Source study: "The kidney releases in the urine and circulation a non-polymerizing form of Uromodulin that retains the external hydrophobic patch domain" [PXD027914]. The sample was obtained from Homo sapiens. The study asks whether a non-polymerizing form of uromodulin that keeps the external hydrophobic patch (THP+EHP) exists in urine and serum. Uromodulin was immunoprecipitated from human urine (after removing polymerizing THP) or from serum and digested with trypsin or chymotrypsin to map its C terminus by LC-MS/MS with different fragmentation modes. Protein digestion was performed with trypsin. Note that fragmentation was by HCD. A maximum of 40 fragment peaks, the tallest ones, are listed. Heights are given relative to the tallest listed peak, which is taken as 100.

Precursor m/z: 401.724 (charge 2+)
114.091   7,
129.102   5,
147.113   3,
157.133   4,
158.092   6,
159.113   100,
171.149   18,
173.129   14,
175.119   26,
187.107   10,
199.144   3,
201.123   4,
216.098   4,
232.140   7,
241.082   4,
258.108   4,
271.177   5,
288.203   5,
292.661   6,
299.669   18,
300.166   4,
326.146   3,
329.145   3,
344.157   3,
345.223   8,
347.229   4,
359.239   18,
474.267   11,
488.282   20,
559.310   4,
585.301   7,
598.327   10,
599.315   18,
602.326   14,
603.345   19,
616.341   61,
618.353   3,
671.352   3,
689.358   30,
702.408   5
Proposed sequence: LSQELGR
P(correct): 98%
Could also be: none
Modifications: none; Explained intensity: 27%; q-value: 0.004; Source protein: Protocadherin-12 (PCDH12, Q9NPG4); Position in protein: 49-55; Taxon: Homo sapiens; Order not fixed by the main ion series: none
Assignments: y6 = 689.36; y1 = 175.12; a2 = 173.13; y5 = 602.33; y4 = 474.27; y3 = 345.22; y5-NH3 = 585.30; y2 = 232.14; y5-H2O^2+ = 292.66; y1-NH3 = 158.09; b2 = 201.12; y6-H2O = 671.35